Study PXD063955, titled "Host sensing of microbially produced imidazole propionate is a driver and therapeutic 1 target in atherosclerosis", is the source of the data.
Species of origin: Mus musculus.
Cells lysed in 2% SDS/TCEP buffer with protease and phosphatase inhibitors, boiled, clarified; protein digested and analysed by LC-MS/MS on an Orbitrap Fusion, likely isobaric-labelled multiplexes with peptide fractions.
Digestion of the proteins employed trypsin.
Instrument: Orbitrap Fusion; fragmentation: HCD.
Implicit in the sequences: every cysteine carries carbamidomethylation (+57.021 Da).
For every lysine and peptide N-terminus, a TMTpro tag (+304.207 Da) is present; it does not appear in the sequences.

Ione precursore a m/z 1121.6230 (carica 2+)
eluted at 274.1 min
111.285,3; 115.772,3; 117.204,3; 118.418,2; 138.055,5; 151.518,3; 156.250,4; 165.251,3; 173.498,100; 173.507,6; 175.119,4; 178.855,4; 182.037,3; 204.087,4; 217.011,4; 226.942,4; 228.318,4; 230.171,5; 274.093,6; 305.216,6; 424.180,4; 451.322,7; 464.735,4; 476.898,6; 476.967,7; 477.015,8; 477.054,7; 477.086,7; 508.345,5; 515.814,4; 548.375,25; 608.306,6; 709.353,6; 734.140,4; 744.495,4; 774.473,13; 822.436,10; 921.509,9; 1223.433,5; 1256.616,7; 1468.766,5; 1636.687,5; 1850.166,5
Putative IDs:
* GMN[Deamidated]TLVGYDLVPEPK: probable, 95%
Modifications: deamidation on N3
Chemical formula: C89[13C]14H166N18[15N]4O30S
Mass error: +4.6 ppm
Intensity explained: 28%
Bonds covered: 8 of 14
Source protein: Cytochrome c oxidase subunit 5A, mitochondrial (Cox5a, P12787)
Residues: 69-83
Measured neutral mass: 2241.231 Da
Order taken from the database: G1-N3, G7-D9, L10-V11, P12-E13
Peak identities: 451.322 = y1; 548.375 = y2; 774.473 = y4; 608.306 = b3; 709.353 = b4; 822.436 = b5; 921.509 = b6; 1256.616 = b9; 1468.766 = b11; 305.216 = whole tag